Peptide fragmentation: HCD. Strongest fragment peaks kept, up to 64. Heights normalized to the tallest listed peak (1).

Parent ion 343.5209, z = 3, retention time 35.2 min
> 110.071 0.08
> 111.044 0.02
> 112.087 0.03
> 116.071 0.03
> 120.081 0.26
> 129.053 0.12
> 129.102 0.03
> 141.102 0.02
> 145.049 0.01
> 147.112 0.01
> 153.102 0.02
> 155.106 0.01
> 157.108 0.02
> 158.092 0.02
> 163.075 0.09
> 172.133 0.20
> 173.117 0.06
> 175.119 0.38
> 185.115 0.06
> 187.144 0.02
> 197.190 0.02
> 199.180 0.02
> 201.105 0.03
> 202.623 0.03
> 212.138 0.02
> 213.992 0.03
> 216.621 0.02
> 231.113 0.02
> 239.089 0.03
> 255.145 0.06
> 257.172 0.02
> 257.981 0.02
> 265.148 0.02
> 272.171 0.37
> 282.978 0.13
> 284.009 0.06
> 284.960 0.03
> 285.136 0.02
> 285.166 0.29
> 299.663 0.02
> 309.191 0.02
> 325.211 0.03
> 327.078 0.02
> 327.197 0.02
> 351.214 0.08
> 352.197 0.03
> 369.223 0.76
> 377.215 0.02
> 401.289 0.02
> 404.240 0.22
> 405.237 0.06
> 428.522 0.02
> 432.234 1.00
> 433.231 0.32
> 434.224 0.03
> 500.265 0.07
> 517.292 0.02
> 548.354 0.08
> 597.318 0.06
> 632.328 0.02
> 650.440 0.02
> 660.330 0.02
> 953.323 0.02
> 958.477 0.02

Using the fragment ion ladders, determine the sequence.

Precursor: m/z 343.5209; charge: 3+; neutral mass: 1027.541 Da.

The y ladder begins at 19.018 (water plus a proton) and is read from the C-terminus:
y1 175.119: +156.101 = R
y2 272.171: +97.052 = P
y3 369.223: +97.052 = P
y4 500.265: +131.042 = M
y5 597.318: +97.053 = P
From the final y ion to the full peptide (MH+): 431.23 = residues left unassigned

With a proton (1.007) as the starting point, the b ladder from the N-terminus reads:
b2 285.166: +284.159 = perhaps Q + R (order unknown)
b3 432.234: +147.068 = F
b5 660.330: +228.096 = perhaps D + L/I, or E + V, or M + P, or N + N (order unknown)
Going from the last b ion to the whole peptide (MH+ minus water): 350.21 = residues left unassigned

The steps fix <gap 284.159>FPMPPR, where a mass stands for residues that they leave open.

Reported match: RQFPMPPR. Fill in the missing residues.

RQ accounts for the 284.159 gap (calc. 284.160).
The peptide's calculated mass is 1027.539 Da.

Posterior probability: 0.99
What each peak is:
175.119 y1+
272.171 y2+
369.223 y3+
185.115 y3++
500.265 y4+
597.318 y5+
285.166 b2+
432.234 b3+
216.621 b3++
265.148 b4++
660.330 b5+
157.108 y1-H2O+
158.092 y1-NH3+
255.145 y2-NH3+
351.214 y3-H2O+
352.197 y3-NH3+
257.172 a2+
404.240 a3+
632.328 a5+
112.087 imm R-NH3
120.081 imm F